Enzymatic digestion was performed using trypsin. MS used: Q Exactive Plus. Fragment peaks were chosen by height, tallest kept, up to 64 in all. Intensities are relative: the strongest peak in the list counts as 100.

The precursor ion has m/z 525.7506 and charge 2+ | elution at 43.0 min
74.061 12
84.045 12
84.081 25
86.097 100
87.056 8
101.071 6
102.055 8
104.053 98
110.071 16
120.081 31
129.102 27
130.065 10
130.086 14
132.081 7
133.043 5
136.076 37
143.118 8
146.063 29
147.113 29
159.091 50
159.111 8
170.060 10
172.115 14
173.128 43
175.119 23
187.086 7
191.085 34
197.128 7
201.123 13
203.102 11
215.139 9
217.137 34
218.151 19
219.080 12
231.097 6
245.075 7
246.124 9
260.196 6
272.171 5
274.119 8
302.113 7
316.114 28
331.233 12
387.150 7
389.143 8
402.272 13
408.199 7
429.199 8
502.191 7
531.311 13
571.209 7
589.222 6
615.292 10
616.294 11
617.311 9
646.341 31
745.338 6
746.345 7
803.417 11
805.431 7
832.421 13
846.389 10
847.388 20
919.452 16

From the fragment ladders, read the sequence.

Neutral precursor mass: 1049.487 Da, from m/z 525.7506 at charge 2+.

y series read C-terminus first; origin at water plus a proton (19.018):
y1 147.113: +128.095 = K
y2 218.151: +71.038 = A
y3 331.233: +113.082 = L/I
y4 402.272: +71.039 = A
y5 531.311: +129.039 = E
y6 646.341: +115.030 = D
y7 832.421: +186.080 = W
y8 919.452: +87.031 = S
MH+ minus the last y ion: 131.04 = M

Sequence matched: MSWDEALAK (theoretical mass 1049.485 Da). Caveat: nothing in these steps tells L from I.

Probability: 99%
Fragment matches: 84.045 imm. E-H2O, 84.081 imm. K-NH3, 86.097 imm. L/I, 102.055 imm. E, 104.053 imm. M, 129.102 y1-H2O, 130.086 y1-NH3, 147.113 y1, 159.091 imm. W, 191.085 a2, 201.123 y2-NH3, 218.151 y2, 219.080 b2, 245.075 DE internal, 246.124 SW-CO internal, 274.119 SW internal, 302.113 WD internal, 316.114 DEA internal, 331.233 y3, 387.150 b3-H2O, 389.143 SWD internal, 402.272 y4, 408.199 y7-NH3²⁺, 429.199 DEAL internal, 502.191 WDEA internal, 531.311 y5, 646.341 y6, 832.421 y7, 919.452 y8